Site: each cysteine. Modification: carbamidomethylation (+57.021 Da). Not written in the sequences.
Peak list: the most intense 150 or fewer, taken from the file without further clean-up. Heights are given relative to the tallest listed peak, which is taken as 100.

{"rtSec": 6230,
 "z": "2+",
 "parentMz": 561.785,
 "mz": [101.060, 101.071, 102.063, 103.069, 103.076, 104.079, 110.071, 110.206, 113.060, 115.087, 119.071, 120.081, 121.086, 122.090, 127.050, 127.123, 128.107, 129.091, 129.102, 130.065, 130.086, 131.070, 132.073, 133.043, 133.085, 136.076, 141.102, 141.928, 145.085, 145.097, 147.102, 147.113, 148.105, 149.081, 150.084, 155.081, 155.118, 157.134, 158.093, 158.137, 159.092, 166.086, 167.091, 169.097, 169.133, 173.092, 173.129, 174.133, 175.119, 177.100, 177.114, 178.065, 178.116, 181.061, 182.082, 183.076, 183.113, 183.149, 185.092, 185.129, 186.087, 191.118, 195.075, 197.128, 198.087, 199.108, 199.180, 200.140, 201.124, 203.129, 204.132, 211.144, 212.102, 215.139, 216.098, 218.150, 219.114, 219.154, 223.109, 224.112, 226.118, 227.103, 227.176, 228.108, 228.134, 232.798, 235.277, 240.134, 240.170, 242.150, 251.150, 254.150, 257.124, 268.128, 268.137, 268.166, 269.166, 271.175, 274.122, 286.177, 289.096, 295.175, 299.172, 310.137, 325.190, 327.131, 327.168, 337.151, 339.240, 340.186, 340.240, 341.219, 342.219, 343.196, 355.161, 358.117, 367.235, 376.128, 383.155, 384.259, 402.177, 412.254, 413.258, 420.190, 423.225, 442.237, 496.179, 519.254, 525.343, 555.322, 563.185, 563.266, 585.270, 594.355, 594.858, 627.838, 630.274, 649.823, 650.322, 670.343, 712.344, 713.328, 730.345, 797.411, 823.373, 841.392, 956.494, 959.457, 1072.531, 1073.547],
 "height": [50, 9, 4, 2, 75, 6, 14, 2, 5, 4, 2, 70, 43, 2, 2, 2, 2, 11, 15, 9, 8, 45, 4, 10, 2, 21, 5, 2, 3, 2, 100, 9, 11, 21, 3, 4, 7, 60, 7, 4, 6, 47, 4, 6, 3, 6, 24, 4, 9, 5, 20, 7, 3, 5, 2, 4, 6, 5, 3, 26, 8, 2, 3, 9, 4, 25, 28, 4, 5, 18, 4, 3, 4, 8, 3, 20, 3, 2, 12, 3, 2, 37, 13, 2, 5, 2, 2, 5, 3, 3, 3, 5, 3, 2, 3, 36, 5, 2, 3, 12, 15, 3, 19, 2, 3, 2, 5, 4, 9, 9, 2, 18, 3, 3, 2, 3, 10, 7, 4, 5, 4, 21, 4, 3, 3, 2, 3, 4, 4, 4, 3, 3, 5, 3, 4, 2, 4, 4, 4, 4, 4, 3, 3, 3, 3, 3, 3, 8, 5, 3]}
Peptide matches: {"IINAICQSGF": "70%", "another sequence or form": "30%"}
Identified fragments: 101.071 [immonium Q], 120.081 [immonium F], 133.043 [immonium C(cam)], 166.086 [y(1)], 167.091 [y(1) isotope], 199.180 [a(2)], 223.109 [y(2)], 224.112 [y(2) isotope], 227.176 [b(2)], 310.137 [y(3)], 341.219 [b(3)], 342.219 [b(3) isotope], 384.259 [a(4)], 412.254 [b(4)], 413.258 [b(4) isotope], 420.190 [y(4)-H2O], 525.343 [b(5)]

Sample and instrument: The sample under study is from Chlamydomonas reinhardtii. Sample conditions: strain: 21gr (CC-1690, mt+); genotype: wild type; material: cilia. The protease used was trypsin. The mass spectrometer used was Q Exactive HF, with HCD as the fragmentation method.